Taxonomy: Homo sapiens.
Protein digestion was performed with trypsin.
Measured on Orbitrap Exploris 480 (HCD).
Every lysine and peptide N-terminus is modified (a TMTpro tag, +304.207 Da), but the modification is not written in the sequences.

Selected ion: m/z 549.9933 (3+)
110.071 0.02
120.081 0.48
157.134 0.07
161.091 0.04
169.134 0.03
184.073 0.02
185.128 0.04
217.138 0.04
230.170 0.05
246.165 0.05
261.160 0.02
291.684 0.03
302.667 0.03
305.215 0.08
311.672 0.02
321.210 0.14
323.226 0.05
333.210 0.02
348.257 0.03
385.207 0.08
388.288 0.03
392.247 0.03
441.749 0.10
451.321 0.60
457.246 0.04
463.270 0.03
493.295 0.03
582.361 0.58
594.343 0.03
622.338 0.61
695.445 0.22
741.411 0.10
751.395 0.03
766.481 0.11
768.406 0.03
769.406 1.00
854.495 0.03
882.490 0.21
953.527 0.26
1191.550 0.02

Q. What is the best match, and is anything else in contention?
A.
- STEFLALMK, 99%

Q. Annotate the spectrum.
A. 120.081 (imm(F)) | 157.134 (int(LA-28)) | 185.128 (int(LA)) | 261.160 (int(FL)) | 291.684 (y2^2+) | 305.215 (cleaved tag) | 392.247 (b1) | 451.321 (y1) | 493.295 (b2) | 582.361 (y2) | 594.343 (a3) | 622.338 (b3) | 695.445 (y3) | 741.411 (a4) | 751.395 (b4-18) | 766.481 (y4) | 769.406 (b4) | 854.495 (a5) | 882.490 (b5) | 953.527 (b6)

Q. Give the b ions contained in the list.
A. b1, b2, b3, b4, b5 and b6.